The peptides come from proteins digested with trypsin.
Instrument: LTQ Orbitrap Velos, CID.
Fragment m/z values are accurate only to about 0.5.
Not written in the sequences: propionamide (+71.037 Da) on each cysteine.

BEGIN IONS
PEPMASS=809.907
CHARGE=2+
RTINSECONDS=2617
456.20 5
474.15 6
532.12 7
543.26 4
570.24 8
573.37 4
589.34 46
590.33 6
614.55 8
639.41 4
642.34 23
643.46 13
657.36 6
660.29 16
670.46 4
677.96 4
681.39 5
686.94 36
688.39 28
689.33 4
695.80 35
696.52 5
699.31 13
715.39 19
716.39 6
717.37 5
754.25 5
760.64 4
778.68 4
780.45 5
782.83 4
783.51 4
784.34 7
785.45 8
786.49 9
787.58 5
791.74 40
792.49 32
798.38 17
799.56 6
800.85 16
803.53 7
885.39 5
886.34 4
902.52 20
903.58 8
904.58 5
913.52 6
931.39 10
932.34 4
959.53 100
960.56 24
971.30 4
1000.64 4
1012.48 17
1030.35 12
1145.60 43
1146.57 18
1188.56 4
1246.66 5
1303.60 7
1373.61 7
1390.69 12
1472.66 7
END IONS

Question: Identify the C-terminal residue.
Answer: Lysine (K).

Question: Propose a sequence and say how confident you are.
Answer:
#1 VESGTWGVDVGTNAVK (very strong, 99%)

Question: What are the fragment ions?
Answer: y6+ 589.34 | y7+ 688.39 | y8+ 803.53 | y9+ 902.52 | y10+ 959.53 | y11+ 1145.60 | y11++ 573.37 | y12+ 1246.66 | y13+ 1303.60 | y14+ 1390.69 | y14++ 695.80 | b5+ 474.15 | b6+ 660.29 | b9+ 931.39 | b10+ 1030.35 | b12+ 1188.56 | b14+ 1373.61 | b15+ 1472.66 | y7-H2O+ 670.46 | y8-H2O+ 785.45 | y9-NH3+ 885.39 | y14-H2O++ 686.94 | b5-H2O+ 456.20 | b6-H2O+ 642.34 | b7-H2O+ 699.31 | b8-H2O+ 798.38 | b9-H2O+ 913.52 | b10-H2O+ 1012.48 | p-H2O++ 800.85 | y6+ iso1 590.33 | b6-H2O+ iso1 643.46 | b8-H2O+ iso1 799.56 | y9+ iso1 903.58 | b9+ iso1 932.34 | y10+ iso1 960.56 | y11+ iso1 1146.57

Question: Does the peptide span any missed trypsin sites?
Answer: No.